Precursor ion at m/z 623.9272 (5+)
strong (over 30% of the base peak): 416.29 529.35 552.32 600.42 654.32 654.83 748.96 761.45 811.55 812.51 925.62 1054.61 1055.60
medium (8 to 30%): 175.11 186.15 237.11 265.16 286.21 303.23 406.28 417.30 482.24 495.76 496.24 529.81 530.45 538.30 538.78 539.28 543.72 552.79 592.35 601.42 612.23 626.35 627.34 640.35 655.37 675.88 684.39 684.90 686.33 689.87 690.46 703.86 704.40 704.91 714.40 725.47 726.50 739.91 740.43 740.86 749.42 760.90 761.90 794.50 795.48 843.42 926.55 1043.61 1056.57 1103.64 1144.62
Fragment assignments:
mz,ion
175.11,y(1)
237.11,a(2)
265.16,b(2)
286.21,y(2)-NH3
303.23,y(2)
406.28,y(7)++
416.29,y(3)
417.30,y(3) 13C
495.76,b(8)++
529.35,y(4)
552.32,b(9)++
600.42,y(5)
601.42,y(5) 13C
640.35,b(5)-H2O
654.32,b(11)++
684.39,y(12)++
714.40,y(6)
748.96,y(13)++
760.90,b(13)++
794.50,y(7)-NH3
811.55,y(7)
812.51,y(7) 13C
843.42,b(7)
925.62,y(8)
926.55,y(8) 13C
1054.61,y(9)
1055.60,y(9) 13C
1103.64,b(9)
Possible identities:
- YTKQHANFLFGVNVENAKENPNALLQR | 99%
Modified residues: none; Elemental formula: C139H215N41O41; Calculated mass: 3114.5999 Da; Explained intensity: 57%; Cleavages seen: 17 of 26; Protein's organism: Chlamydomonas reinhardtii; Order not shown by the fragments: Y1-T2, K3-N7, F10-G11, V12-N13, N16-K18

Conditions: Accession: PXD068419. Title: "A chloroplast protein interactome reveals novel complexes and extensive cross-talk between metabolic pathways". Taxon: Chlamydomonas reinhardtii. The sample: material: cells; genotype: expressing Venus-3xFLAG-tagged chloroplast protein; treatment: anti-FLAG affinity purification; medium: TP medium, air bubbling, 150 umol photons m-2 s-1 light; extract: FLAG pull-down eluate, in-gel tryptic digest. Digestion protease: trypsin. These spectra were measured on Orbitrap Fusion Lumos. Fragment masses are of low resolution, good to about 0.5 m/z.